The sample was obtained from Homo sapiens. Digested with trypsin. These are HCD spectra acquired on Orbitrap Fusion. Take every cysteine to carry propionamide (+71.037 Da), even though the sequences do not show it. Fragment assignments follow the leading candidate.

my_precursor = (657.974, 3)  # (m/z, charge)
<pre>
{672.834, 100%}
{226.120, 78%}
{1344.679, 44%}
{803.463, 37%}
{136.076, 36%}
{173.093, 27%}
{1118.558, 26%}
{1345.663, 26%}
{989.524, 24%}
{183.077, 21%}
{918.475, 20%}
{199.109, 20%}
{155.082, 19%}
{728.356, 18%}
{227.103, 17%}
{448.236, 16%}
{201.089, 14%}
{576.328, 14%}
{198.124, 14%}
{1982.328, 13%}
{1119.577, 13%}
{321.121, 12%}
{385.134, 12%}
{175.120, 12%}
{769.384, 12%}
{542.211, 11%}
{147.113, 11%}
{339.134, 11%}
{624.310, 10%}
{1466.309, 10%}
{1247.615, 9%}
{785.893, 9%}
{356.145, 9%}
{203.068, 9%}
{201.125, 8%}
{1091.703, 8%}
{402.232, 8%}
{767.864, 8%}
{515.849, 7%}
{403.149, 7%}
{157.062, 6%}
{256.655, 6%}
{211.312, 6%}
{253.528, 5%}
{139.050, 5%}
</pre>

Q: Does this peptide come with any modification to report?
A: No reportable modification.

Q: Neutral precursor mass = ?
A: 1970.900 Da; that is (m/z − 1.00728) times 3.

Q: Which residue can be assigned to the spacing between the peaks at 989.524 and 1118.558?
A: Peak-to-peak difference 129.034; matches glutamate (E), residue mass 129.043.

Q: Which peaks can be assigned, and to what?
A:
y12^2 672.834
PQ internal 226.120
y12 1344.679
y7 803.463
a2 173.093
y10 1118.558
y9 989.524
b2-H2O 183.077
y8 918.475
PE-CO internal 199.109
y13-NH3^2 728.356
PE internal 227.103
y3 448.236
b2 201.089
y4 576.328
PQ-CO internal 198.124
b4-H2O 385.134
y1 175.120
PEEAD internal 542.211
y11^2 624.310
y11 1247.615
PEE internal 356.145
SD internal 203.068
y7^2 402.232
b4 403.149

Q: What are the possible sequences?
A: EASDPQPEEADGGLKSWR (99%)

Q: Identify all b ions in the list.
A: b2 and b4.